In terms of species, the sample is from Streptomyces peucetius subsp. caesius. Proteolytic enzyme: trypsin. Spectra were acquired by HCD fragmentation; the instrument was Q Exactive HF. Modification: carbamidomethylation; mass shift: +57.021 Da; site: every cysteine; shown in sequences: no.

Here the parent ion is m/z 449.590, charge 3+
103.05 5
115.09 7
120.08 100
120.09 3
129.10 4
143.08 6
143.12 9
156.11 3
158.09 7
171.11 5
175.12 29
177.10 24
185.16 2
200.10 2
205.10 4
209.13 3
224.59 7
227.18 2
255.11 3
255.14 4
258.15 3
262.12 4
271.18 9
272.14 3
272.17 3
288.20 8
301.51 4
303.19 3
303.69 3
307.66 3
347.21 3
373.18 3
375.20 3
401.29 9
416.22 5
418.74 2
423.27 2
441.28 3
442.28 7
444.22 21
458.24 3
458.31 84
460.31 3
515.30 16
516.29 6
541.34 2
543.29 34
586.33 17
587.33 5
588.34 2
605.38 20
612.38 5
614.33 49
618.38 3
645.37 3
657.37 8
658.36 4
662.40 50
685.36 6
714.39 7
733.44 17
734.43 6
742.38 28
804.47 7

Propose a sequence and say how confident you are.
DRTAVAAGFGLLR, very strong

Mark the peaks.
115.09 internal-AA-CO
120.08 F immonium
143.08 internal-AA
143.12 internal-AV-CO
158.09 y1-NH3
171.11 internal-AV
175.12 y1
177.10 internal-GF-CO
200.10 internal-AAG
205.10 internal-GF
227.18 internal-LL
255.11 b2-NH3
262.12 internal-GFG
271.18 y2-NH3
272.14 b2
288.20 y2
303.19 y5 2+
307.66 b6 2+
373.18 b3
375.20 internal-GFGL
401.29 y3
416.22 a4
441.28 y4-NH3
444.22 b4
458.31 y4
515.30 a5
543.29 b5
586.33 a6
588.34 y5-NH3
605.38 y5
614.33 b6
645.37 y6-NH3
662.40 y6
685.36 b7
714.39 a8
733.44 y7
742.38 b8
804.47 y8

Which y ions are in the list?
y1, y2, y3, y4, y5, y6, y7 and y8.

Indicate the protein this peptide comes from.
Insulinase family protein (OGH68_27895, A0ABY6ID21), residues 301 to 313.

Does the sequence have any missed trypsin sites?
1 skipped, after R2.

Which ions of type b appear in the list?
b2, b3, b4, b5, b6, b7 and b8.